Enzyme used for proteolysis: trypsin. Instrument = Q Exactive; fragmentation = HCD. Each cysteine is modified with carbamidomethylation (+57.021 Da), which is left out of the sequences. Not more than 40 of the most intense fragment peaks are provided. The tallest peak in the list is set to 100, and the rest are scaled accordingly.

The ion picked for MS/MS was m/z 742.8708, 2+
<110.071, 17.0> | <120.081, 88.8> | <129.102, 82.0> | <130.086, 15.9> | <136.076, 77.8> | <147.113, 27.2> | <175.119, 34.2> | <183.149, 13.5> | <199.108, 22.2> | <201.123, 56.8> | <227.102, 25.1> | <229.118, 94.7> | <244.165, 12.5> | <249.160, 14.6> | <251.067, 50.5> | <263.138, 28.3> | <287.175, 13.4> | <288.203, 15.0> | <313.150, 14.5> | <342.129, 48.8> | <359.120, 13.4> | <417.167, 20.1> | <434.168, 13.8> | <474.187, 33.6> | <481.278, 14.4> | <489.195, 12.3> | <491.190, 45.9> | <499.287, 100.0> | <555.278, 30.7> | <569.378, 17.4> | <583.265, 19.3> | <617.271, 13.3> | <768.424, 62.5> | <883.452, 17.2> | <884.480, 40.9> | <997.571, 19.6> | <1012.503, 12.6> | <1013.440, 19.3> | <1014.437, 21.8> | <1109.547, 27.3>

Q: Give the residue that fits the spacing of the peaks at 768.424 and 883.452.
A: Observed difference: 115.028. Matching residue: aspartate (D). Residue mass: 115.027.

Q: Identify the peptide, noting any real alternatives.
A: VEFPEDPTAPPSAK
Est. probability: 99%
Competing matches: none

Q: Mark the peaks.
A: 120.08: Imm-F, 129.10: y1-18, 130.09: y1-17, 147.11: y1, 199.11: int. PT, 201.12: a2, 227.10: int. PE, 229.12: b2, 287.18: y3-18, 342.13: int. PED, 481.28: y5-18, 489.20: int. FPED, 499.29: y5, 555.28: y11^2, 768.42: y8, 883.45: y9, 1012.50: y10, 1109.55: y11

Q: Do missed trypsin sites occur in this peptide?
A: No missed cleavages.

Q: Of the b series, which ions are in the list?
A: b2.